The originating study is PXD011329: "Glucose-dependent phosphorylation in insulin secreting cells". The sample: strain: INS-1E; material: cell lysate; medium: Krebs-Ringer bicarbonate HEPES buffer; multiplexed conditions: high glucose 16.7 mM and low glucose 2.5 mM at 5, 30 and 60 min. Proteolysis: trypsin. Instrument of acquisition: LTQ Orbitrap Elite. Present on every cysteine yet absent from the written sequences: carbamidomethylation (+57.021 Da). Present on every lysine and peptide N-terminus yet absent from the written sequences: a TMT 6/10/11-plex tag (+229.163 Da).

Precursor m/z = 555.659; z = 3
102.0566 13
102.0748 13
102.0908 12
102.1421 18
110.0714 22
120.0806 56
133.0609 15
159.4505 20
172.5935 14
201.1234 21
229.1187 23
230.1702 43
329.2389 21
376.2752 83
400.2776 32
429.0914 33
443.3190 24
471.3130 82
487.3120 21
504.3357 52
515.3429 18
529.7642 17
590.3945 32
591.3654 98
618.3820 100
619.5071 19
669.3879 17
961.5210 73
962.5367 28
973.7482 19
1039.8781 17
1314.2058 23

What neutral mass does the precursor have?
The m/z less the proton mass (1.00728), all multiplied by 3, is 1663.955 Da.

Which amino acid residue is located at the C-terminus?
K, lysine.

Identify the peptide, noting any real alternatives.
VAAFLDDLSQK
Probability: 99%

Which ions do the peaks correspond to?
{"120.0806": "Imm-F", "201.1234": "internal-LS", "229.1187": "internal-LD", "230.1702": "intact tag", "329.2389": "b1", "376.2752": "y1", "400.2776": "b2", "443.3190": "a3", "471.3130": "b3", "487.3120": "y2-NH3", "504.3357": "y2", "591.3654": "y3", "618.3820": "b4", "961.5210": "b7"}